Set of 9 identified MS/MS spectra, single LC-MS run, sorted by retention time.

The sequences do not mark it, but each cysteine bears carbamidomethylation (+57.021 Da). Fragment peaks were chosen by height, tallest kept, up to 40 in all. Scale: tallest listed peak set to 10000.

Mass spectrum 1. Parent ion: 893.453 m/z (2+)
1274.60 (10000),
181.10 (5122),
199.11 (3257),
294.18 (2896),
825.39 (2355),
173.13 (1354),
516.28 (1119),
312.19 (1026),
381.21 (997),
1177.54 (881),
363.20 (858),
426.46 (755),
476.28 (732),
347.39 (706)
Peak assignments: {"a2": 173.13, "internal-PT-18": 181.10, "internal-PT": 199.11, "internal-IPT-18": 294.18, "internal-IPT": 312.19, "b4-18": 381.21, "y4": 516.28, "y7": 825.39, "y11": 1177.54, "y12": 1274.60}
Proposed peptide: SIPTLPSGAHGHDNNIR
Reliability: 0.90
Lower-ranked matches: none
Molecular formula: C75H120N26O25
Calculated mass: 1784.8918 Da
Share of listed intensity explained: 90%
Bond coverage: 4 of 16

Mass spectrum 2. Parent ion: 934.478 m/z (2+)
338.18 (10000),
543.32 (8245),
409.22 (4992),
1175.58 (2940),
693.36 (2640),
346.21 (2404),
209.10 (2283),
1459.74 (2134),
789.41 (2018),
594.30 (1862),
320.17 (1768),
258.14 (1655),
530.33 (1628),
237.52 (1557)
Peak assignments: {"internal-HA": 209.10, "y2-17": 258.14, "b3-18": 320.17, "b3": 338.18, "y3": 346.21, "b4": 409.22, "y5": 530.33, "b6": 594.30, "b7": 693.36, "y8": 789.41, "y12": 1175.58, "y15": 1459.74}
Proposed peptide: SIHAGQVTVADGSDLAAQK
Reliability: 0.90
Lower-ranked matches: none
Molecular formula: C78H130N24O29
Calculated mass: 1866.9436 Da
Share of listed intensity explained: 79%
Bond coverage: 7 of 18

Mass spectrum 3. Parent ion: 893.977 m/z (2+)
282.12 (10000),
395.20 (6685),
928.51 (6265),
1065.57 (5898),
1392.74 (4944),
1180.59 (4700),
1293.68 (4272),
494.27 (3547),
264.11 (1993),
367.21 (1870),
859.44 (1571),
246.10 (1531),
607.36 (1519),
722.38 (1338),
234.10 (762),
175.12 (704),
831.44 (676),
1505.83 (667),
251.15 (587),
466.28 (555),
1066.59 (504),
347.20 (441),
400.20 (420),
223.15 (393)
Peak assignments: {"y1": 175.12, "internal-HI": 251.15, "b3-18": 264.11, "b3": 282.12, "y3": 347.20, "a4": 367.21, "b4": 395.20, "a5": 466.28, "b5": 494.27, "b6": 607.36, "b7": 722.38, "b8": 859.44, "y8": 928.51, "y9": 1065.57, "y10": 1180.59, "y11": 1293.68, "y12": 1392.74, "y13": 1505.83}
Proposed peptide: GSHIVLDHPELLEATR
Reliability: 0.99
Lower-ranked matches: none
Molecular formula: C78H127N23O25
Calculated mass: 1785.9373 Da
Share of listed intensity explained: 93%
Bond coverage: 8 of 15

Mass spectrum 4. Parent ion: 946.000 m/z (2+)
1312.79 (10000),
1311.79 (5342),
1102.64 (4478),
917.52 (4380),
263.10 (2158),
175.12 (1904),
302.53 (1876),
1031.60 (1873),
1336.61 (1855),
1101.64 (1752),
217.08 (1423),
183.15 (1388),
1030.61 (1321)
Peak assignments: {"y1": 175.12, "internal-SE": 217.08, "b2": 263.10, "y9": 917.52, "y10": 1030.61, "y11": 1101.64, "y13": 1311.79}
Proposed peptide: FDSETPIALGTAQGTVKR
Reliability: 0.90
Lower-ranked matches: none
Molecular formula: C82H135N23O28
Calculated mass: 1889.9847 Da
Share of listed intensity explained: 46%
Bond coverage: 6 of 17

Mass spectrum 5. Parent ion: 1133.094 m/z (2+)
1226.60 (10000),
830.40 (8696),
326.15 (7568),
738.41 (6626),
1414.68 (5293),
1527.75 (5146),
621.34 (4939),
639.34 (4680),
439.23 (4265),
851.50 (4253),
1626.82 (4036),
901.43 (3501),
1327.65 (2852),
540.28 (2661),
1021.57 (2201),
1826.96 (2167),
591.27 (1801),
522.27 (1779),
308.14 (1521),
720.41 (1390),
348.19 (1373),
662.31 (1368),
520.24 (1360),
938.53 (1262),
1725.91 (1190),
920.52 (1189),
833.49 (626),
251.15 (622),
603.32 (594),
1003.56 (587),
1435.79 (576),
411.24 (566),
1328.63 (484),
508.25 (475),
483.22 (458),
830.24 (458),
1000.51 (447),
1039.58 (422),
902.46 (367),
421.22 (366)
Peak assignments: {"internal-HI": 251.15, "b3-18": 308.14, "b3": 326.15, "y3": 348.19, "a4": 411.24, "b4-18": 421.22, "b4": 439.23, "internal-PAAAGD": 483.22, "y5": 520.24, "b5-18": 522.27, "b5": 540.28, "y6": 591.27, "b6-18": 621.34, "b6": 639.34, "y7": 662.31, "b7-18": 720.41, "b7": 738.41, "y9": 830.40, "b8-18": 833.49, "b8": 851.50, "y10": 901.43, "b9-18": 920.52, "b9": 938.53, "y11": 1000.51, "b10-18": 1021.57, "b10": 1039.58, "y13": 1226.60, "y14": 1327.65, "y15": 1414.68, "b14": 1435.79, "y16": 1527.75, "y17": 1626.82, "y18": 1725.91, "y19": 1826.96}
Proposed peptide: TSHITVVLSTPEVAPAAAGDSNK
Reliability: 0.99
Lower-ranked matches: none
Molecular formula: C97H161N27O35
Calculated mass: 2264.1648 Da
Share of listed intensity explained: 97%
Bond coverage: 15 of 22

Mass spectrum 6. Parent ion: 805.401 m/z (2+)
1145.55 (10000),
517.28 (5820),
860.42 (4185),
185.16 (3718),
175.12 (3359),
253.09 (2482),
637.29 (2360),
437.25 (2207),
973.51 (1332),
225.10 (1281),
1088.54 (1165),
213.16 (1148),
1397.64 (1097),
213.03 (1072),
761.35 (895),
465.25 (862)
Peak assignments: {"y1": 175.12, "a2": 185.16, "b2": 213.16, "internal-DH-28": 225.10, "internal-DH": 253.09, "a4": 437.25, "b4": 465.25, "y4": 517.28, "b6": 637.29, "y6": 761.35, "y7": 860.42, "y8": 973.51, "y9": 1088.54, "y10": 1145.55, "y12": 1397.64}
Proposed peptide: IVDHGDIVEDGWVR
Reliability: 0.99
Lower-ranked matches: none
Molecular formula: C71H108N20O23
Calculated mass: 1608.7896 Da
Share of listed intensity explained: 98%
Bond coverage: 8 of 13

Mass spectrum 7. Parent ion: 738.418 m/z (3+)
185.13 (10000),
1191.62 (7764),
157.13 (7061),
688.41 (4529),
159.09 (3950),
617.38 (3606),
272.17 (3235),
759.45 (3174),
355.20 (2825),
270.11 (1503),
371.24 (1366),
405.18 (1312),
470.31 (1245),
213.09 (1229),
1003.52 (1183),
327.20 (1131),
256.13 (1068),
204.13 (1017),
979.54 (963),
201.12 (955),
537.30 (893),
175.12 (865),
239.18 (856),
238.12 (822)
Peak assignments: {"a2": 157.13, "y1": 175.12, "b2": 185.13, "internal-SI": 201.12, "internal-PD": 213.09, "internal-PTG-18": 238.12, "internal-PTG": 256.13, "internal-PDG": 270.11, "y2": 272.17, "internal-VPTG": 355.20, "y3": 371.24, "y4": 470.31, "y5": 617.38, "y6": 688.41, "y7": 759.45, "y9": 979.54, "y11": 1191.62}
Proposed peptide: ALVPTGVSIALPDGYAAFVVPR
Reliability: 0.90
Lower-ranked matches: none
Molecular formula: C104H165N25O28
Calculated mass: 2212.2256 Da
Share of listed intensity explained: 83%
Bond coverage: 10 of 21

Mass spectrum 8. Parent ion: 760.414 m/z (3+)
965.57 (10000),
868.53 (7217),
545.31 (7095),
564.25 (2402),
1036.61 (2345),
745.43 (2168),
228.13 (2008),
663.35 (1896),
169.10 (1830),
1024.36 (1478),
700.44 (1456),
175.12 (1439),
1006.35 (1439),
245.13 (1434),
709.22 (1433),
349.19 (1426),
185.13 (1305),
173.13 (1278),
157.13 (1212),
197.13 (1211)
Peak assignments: {"internal-AI-28": 157.13, "internal-PA": 169.10, "y1": 175.12, "internal-AI": 185.13, "b2": 228.13, "internal-PF": 245.13, "b7-17": 663.35, "y6": 700.44, "y8": 868.53, "y9": 965.57, "y10": 1036.61}
Proposed peptide: LNIGNPAPFGFDAPPAIVEALR
Reliability: 0.90
Lower-ranked matches: none
Molecular formula: C106H163N27O29
Calculated mass: 2278.2110 Da
Share of listed intensity explained: 62%
Bond coverage: 6 of 21

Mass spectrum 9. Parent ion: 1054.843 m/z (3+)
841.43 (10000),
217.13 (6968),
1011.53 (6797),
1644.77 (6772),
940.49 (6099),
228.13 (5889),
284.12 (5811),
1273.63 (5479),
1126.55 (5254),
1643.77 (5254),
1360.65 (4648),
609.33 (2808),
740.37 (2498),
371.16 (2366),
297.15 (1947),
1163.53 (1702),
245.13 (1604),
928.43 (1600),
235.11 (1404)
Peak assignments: {"internal-PF-28": 217.13, "b2": 228.13, "internal-SF": 235.11, "internal-PF": 245.13, "internal-PDA": 284.12, "b3-18": 297.15, "internal-PDAS": 371.16, "y5": 609.33, "y6": 740.37, "y7": 841.43, "y8": 940.49, "y9": 1011.53, "y10": 1126.55, "y11": 1273.63, "y12": 1360.65, "y15": 1643.77, "y15 M+1": 1644.77}
Proposed peptide: NLSFVQADATDLPFPDASFDAVTMSYALR
Reliability: 0.90
Lower-ranked matches: none
Molecular formula: C142H212N34O46S
Calculated mass: 3161.5016 Da
Share of listed intensity explained: 96%
Bond coverage: 10 of 28

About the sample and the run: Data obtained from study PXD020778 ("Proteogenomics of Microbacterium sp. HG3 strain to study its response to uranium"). The sample derives from Microbacterium sp. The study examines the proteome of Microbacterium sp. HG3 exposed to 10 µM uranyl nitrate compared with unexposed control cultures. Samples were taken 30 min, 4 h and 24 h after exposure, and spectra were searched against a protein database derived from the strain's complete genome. The protease used was trypsin. Instrument for these spectra: Q Exactive HF.